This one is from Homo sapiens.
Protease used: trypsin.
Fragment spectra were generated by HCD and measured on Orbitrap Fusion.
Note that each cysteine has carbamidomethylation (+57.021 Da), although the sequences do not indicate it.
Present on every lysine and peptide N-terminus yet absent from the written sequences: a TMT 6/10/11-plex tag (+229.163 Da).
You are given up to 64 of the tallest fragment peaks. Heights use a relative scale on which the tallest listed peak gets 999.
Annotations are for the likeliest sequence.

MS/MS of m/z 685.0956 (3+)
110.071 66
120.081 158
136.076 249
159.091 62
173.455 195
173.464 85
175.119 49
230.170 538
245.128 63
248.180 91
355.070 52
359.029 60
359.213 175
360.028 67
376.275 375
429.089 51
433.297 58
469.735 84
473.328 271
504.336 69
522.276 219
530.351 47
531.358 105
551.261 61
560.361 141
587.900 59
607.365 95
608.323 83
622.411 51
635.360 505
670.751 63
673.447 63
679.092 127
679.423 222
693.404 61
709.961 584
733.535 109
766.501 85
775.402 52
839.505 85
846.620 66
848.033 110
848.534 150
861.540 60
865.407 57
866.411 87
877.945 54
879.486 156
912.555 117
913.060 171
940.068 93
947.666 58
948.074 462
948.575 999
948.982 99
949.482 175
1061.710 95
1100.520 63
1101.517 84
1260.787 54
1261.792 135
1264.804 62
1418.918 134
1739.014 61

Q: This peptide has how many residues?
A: 11 residues long.

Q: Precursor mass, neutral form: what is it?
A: 2052.265 Da = 3 × (m/z − 1.00728).

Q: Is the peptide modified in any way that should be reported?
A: Negative.

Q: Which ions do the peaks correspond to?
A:
120.081 immonium F
136.076 immonium Y
230.170 whole tag
245.128 int. PF
359.213 b1
376.275 y1
522.276 b2
531.358 y5^2
587.900 y6^2
607.365 a3
635.360 b3
679.092 p-H2O^3
679.423 p-NH3^3
709.961 y8^2
733.535 y2
766.501 y9^2
839.505 b10^2
846.620 y3
848.033 y10^2
848.534 y10^2 M+1
879.486 b5
947.666 y4
1061.710 y5
1418.918 y8

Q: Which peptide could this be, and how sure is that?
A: EYLPFLNTLKK
Probability: 99%
Other possibilities: none in contention

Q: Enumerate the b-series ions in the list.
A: b1, b2, b3, b5 and b10.

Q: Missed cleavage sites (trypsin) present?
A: 1, on the C-terminal side of K10.

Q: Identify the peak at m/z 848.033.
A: m/z 848.033: y10^2, the last 10 residues (YLPFLNTLKK), charge 2+.

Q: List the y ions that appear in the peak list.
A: y1, y2, y3, y4, y5, y6, y8, y9 and y10.